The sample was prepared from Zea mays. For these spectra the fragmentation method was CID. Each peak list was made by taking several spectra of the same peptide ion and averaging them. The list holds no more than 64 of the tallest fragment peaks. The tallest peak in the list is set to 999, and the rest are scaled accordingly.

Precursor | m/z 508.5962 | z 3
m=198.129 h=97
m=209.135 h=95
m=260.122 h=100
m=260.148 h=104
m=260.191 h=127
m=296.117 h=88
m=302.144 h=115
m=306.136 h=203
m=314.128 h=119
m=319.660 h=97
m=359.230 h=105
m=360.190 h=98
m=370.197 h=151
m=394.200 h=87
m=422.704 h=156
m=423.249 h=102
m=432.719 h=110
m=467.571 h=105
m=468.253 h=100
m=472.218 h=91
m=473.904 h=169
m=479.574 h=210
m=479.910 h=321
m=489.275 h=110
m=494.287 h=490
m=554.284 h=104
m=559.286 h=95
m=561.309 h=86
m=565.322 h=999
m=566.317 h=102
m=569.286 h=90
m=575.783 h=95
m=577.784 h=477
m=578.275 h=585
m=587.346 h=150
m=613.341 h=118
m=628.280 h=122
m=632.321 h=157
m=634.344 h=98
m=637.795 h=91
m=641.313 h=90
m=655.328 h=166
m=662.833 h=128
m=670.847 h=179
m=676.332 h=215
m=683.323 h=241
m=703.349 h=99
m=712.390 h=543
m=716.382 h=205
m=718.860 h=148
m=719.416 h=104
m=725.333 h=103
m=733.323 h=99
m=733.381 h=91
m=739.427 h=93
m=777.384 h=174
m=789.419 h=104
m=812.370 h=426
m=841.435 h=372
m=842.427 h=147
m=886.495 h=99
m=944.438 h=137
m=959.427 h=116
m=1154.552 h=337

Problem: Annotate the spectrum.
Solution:
260.191 → y2
296.117 → int PSE-H2O
306.136 → int AAY
314.128 → int PSE
370.197 → b4
423.249 → y3
479.574 → y13(3+)
479.910 → y13(3+) M+1
494.287 → y4
554.284 → b6
565.322 → y5
566.317 → y5 M+1
577.784 → y10(2+)
655.328 → a7
683.323 → b7
712.390 → y6
718.860 → y13(2+)
812.370 → b8
841.435 → y7
842.427 → y7 M+1
959.427 → b9
1154.552 → y10

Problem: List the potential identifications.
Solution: SPGKPSEEFAAYIK
Assignment confidence: near certain, 99%